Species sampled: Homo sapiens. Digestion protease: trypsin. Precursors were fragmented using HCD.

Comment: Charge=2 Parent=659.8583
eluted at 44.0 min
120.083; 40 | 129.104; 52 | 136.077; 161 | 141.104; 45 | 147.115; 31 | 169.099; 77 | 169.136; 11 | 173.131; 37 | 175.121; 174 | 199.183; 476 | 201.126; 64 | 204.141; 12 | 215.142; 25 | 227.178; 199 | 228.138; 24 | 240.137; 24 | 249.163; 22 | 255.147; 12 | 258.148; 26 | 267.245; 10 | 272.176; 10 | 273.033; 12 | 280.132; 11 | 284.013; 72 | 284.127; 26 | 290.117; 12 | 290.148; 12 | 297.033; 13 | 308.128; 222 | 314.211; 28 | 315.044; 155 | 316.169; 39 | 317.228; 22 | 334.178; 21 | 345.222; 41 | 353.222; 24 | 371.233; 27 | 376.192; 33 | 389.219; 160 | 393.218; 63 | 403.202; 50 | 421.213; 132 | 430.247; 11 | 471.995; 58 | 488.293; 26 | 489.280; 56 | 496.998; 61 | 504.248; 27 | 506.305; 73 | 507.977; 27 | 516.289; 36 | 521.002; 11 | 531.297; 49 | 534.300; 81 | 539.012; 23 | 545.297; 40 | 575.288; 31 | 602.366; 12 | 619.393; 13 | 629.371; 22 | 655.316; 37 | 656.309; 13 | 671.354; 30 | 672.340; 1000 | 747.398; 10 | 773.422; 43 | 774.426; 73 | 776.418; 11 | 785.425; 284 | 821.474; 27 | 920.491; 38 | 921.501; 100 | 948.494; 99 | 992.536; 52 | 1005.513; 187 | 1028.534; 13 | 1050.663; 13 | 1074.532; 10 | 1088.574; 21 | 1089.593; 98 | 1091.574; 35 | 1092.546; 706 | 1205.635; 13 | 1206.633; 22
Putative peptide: LLSGYLPAN[Deamidated]VDR [99%]
Mods: deamidation on N9
Mass error: +7.0 ppm
Intensity explained: 73%
Cleavages seen: 11 of 11
From protein: TBC1 domain family member 22A (TBC1D22A, Q8WUA7)
Species: Homo sapiens
Measured neutral mass: 1317.702 Da
Order not fixed by the main ion series: none
Annotated peaks: 175.121 (y1) | 290.148 (y2) | 389.219 (y3) | 504.248 (y4) | 575.288 (y5) | 672.340 (y6) | 785.425 (y7) | 393.218 (y7^2) | 948.494 (y8) | 1005.513 (y9) | 1092.546 (y10) | 1205.635 (y11) | 227.178 (b2) | 314.211 (b3) | 371.233 (b4) | 534.300 (b5) | 655.316 (y6-17) | 1074.532 (y10-18) | 353.222 (b4-18) | 516.289 (b5-18) | 629.371 (b6-18) | 199.183 (a2) | 506.305 (a5) | 141.104 (internal PA-28) | 169.099 (internal PA) | 173.131 (internal LS-28) | 201.126 (internal LS) | 240.137 (internal LSG-18) | 258.148 (internal LSG) | 284.127 (internal PAN[Deamidated]) | 290.117 (internal SGY-18) | 308.128 (internal SGY) | 334.178 (internal GYL) | 421.213 (internal LSGY) | 136.077 (immonium Y)